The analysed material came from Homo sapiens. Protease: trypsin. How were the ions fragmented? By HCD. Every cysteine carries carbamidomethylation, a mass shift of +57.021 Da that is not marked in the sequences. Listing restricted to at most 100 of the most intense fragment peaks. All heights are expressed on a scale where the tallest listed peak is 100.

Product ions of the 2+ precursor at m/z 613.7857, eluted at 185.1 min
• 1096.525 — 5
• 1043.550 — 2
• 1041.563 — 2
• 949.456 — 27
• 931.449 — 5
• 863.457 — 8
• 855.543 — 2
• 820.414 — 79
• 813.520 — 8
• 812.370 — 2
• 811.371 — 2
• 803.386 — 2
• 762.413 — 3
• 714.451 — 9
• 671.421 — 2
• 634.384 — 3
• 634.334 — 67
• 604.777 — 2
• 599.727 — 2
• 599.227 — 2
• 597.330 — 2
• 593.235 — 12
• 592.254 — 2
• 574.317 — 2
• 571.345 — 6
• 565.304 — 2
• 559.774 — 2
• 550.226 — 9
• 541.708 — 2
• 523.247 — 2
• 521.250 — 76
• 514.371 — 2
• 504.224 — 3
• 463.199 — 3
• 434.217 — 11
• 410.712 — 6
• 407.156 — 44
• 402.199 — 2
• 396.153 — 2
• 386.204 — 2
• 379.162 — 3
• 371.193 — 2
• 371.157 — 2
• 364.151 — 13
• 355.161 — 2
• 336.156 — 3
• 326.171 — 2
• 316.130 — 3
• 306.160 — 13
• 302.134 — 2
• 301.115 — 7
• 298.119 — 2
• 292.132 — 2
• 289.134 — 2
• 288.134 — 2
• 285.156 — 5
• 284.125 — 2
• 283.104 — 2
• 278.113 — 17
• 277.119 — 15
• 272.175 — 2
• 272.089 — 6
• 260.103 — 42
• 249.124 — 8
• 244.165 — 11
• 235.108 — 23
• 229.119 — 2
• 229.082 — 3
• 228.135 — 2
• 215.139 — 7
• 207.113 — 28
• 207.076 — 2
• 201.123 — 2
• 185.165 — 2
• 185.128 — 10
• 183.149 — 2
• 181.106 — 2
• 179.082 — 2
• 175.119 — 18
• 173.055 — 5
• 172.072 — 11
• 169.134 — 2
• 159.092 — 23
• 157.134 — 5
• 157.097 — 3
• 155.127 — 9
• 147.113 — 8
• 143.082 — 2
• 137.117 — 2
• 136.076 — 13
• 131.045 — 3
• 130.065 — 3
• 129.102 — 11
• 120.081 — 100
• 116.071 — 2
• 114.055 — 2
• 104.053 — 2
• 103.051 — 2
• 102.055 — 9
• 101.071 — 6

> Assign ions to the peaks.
{"y1 +R": 175.12, "y2 +M": 306.16, "y3 +Q": 434.22, "y4 +S": 521.25, "y5 +L": 634.33, "y6 +W": 820.41, "y6++": 410.71, "y7 +E": 949.46, "y8 +F": 1096.53, "b1 +[Carbamyl]-S": 131.05, "b2 +F": 278.11, "b3 +E": 407.16, "b4 +W": 593.24, "y2-NH3": 289.13, "y4-NH3": 504.22, "y6-NH3": 803.39, "y6-NH3++": 402.20, "y7-H2O": 931.45, "b2-H2O": 260.10, "a1": 103.05, "a3": 379.16, "prec-H2O++": 604.78, "int LS": 201.12, "int FE-CO": 249.12, "int FE": 277.12, "int EW-CO": 288.13, "int EW-H2O": 298.12, "int EW": 316.13, "int FEW": 463.20, "imm. Q": 101.07, "imm. E": 102.06, "imm. M": 104.05, "imm. F": 120.08, "imm. W": 159.09}

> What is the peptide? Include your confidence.
[Carbamyl]-SFEWLSQMR
Estimated probability: 99%
Not ruled out: none found

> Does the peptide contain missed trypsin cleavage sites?
Zero missed sites.

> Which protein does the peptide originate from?
Cytoplasmic dynein 1 heavy chain 1 (DYNC1H1, Q14204), residues 1835 to 1843.

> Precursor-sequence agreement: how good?
By calculation the m/z is 613.7848, which means an error of +1.5 ppm.